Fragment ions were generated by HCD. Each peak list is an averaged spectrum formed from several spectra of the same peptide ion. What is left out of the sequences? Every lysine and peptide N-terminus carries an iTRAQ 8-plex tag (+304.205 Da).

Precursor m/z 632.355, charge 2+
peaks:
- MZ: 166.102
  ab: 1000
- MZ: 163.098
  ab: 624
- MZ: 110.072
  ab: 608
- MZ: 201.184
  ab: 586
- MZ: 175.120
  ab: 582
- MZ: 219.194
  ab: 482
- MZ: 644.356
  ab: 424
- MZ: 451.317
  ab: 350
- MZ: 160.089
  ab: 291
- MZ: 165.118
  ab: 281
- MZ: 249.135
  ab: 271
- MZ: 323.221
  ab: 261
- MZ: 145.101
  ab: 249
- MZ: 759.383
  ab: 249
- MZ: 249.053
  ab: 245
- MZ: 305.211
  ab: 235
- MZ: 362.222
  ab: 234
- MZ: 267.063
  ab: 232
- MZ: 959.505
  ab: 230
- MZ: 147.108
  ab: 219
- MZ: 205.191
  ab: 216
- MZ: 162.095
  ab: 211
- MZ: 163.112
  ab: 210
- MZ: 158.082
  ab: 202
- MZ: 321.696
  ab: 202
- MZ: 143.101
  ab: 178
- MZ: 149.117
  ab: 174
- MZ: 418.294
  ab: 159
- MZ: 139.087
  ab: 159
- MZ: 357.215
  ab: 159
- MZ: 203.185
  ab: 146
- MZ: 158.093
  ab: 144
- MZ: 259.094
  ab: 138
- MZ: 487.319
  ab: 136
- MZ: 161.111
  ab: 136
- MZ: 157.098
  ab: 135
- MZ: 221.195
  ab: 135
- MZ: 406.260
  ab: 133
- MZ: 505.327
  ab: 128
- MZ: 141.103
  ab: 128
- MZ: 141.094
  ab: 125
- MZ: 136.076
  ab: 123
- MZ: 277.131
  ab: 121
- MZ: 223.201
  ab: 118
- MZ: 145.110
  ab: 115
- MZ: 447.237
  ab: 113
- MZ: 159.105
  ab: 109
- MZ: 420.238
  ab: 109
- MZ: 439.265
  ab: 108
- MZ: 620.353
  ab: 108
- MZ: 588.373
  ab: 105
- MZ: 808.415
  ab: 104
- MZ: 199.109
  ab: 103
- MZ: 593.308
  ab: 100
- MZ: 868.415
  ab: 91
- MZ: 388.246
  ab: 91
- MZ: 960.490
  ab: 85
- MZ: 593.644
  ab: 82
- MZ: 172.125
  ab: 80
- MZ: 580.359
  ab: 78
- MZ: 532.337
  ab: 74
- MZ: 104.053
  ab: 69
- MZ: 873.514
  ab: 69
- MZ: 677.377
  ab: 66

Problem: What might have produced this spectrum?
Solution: TVN(deam)GMPALR (99%)

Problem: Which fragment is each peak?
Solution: y1+ (175.120), y6+ (644.356), y7+ (759.383), b1+ (406.260), b2+ (505.327), b3+ (620.353), b4+ (677.377), b5+ (808.415), y1-NH3+ (158.093), y4-NH3+ (439.265), b2-H2O+ (487.319), imm(M) (104.053), tag ion (305.211)